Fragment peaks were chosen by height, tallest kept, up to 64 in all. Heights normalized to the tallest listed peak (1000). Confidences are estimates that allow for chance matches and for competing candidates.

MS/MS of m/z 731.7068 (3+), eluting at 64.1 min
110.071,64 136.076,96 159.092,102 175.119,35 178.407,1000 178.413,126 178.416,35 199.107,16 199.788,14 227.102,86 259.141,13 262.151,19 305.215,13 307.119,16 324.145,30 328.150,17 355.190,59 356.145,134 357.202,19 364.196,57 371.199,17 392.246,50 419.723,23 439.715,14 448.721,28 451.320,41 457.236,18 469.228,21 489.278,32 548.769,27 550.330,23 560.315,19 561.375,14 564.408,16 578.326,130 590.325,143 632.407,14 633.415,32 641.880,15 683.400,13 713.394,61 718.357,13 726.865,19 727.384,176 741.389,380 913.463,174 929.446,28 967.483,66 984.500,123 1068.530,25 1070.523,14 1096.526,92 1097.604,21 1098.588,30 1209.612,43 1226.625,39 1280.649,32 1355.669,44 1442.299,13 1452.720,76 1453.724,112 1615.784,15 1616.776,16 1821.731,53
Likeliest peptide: [+304.2071]-SWYPEELAWHTNLSR [99%]
Elemental formula: C95[13C]7H146N24[15N]2O28
Theoretical neutral mass: 2192.0975 Da
Precursor mass error: +0.5 ppm
Explained intensity: 62%
Bond coverage: 13 of 14
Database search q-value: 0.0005
Source protein: RNA cytosine C(5)-methyltransferase NSUN2 (NSUN2, Q08J23)
Position in protein: 119-133
Organism: Homo sapiens
Specificity: one end was not made by the enzyme
Order not shown by the fragments: N12-L13
Marked peaks:
110.071,imm H
136.076,imm Y
159.092,imm W
175.119,y1
199.107,int PE-CO
227.102,int PE
262.151,y2
305.215,cleaved tag
324.145,int WH
355.190,y6-H2O^2+
356.145,int PEE
364.196,y6^2+
392.246,b1
448.721,y7-NH3^2+
457.236,y7^2+
469.228,int PEEL
489.278,y4
550.330,a2
560.315,b2-H2O
578.326,b2
590.325,y5
713.394,a3
718.357,y12-NH3^2+
726.865,y12^2+
727.384,y6
741.389,b3
913.463,y7
967.483,b5
984.500,y8
1068.530,a6
1096.526,b6
1209.612,b7
1226.625,y10
1280.649,b8
1355.669,y11
1452.720,y12
1453.724,y12 iso1
1615.784,y13
1616.776,y13 iso1

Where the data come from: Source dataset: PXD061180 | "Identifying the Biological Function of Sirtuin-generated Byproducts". The sample was obtained from Homo sapiens. Protein cleavage by trypsin. Instrument: Orbitrap Fusion Lumos, HCD.